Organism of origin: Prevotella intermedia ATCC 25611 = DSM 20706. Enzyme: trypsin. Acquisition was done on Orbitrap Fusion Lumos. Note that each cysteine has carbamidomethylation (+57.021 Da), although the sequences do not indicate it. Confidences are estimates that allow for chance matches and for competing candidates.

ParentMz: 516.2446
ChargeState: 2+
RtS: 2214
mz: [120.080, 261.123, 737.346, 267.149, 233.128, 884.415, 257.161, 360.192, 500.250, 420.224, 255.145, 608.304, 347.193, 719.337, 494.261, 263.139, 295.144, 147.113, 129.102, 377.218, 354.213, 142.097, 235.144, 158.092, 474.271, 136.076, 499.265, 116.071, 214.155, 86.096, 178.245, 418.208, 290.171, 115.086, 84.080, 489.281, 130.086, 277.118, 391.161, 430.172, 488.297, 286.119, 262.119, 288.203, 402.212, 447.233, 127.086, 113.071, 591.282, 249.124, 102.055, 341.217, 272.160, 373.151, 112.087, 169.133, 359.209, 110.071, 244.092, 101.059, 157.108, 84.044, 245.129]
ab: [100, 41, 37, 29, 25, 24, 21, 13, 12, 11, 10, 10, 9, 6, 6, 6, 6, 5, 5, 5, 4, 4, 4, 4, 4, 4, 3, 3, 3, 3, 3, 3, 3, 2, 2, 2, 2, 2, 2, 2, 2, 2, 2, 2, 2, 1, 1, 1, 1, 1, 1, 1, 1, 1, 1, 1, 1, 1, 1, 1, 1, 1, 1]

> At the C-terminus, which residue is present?
Lysine, i.e. K.

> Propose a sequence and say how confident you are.
#1 FFENFGE(me)K - 0.90

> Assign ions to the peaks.
84.044  immonium E-H2O
84.080  immonium K-NH3
102.055  immonium E
120.080  immonium F
129.102  y1-H2O
130.086  y1-NH3
147.113  y1
244.092  internal EN
249.124  internal FE-CO
262.119  internal NF
267.149  a2
272.160  y2-H2O
277.118  internal FE
290.171  y2
295.144  b2
347.193  y3
373.151  internal FEN-H2O
391.161  internal FEN
494.261  y4
591.282  y5-NH3
608.304  y5
719.337  y6-H2O
737.346  y6
884.415  y7

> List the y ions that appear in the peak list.
y1, y2, y3, y4, y5, y6 and y7.

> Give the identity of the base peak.
m/z 120.080 is labelled immonium F, which refers to the immonium ion of phenylalanine.

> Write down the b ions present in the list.
b2.